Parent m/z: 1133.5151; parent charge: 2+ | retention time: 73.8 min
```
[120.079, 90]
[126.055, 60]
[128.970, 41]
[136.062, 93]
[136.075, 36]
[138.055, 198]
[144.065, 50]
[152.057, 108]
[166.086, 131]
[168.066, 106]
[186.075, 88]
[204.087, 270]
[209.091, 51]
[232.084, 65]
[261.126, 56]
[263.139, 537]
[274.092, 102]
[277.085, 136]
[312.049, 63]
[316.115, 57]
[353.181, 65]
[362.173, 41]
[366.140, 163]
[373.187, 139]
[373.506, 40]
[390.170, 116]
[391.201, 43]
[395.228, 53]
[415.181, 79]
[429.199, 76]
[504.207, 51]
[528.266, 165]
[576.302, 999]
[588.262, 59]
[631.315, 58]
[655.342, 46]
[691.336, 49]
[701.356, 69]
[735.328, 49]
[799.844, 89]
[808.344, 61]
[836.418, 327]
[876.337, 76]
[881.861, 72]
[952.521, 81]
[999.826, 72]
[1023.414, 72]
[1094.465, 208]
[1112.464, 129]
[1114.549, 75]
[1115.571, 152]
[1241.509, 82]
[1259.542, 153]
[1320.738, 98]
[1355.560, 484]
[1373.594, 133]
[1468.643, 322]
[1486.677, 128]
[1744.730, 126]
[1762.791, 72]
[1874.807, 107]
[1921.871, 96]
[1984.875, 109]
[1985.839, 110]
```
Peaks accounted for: Imm-F 120.079, y1 166.086, b2-H2O 209.091, y2 263.139, y3-H2O 373.187, int. IM[Oxidation]E 390.170, y3 391.201, b13-NH3 2+ 735.328, b14-H2O 2+ 808.344, b8-H2O 876.337, b15 2+ 881.861, b9-H2O 1023.414, b10-H2O 1094.465, b10 1112.464, b11-H2O 1241.509, b11 1259.542, b12-H2O 1355.560, b12 1373.594, b13-H2O 1468.643, b13 1486.677, b15-H2O 1744.730, b17-H2O 1985.839
First choice: EPGEQEHSFAFNIM[Oxidation]EIQPF (90%)
Modifications: oxidation on M14 | Theoretical neutral mass: 2265.0048 Da | Explained intensity: 41% | Backbone bonds with an ion: 8 of 18 | Protein: Semaphorin-7A (SEMA7A, O75326) | Taxon: Homo sapiens | Precursor neutral mass: 2265.016 Da | Stretches of unproven order: E1-A10, M14-E15

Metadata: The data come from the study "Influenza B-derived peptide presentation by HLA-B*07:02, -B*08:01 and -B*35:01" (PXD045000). The sample was sourced from Homo sapiens. The analysis was done without digesting the sample with a protease. Run on Q Exactive.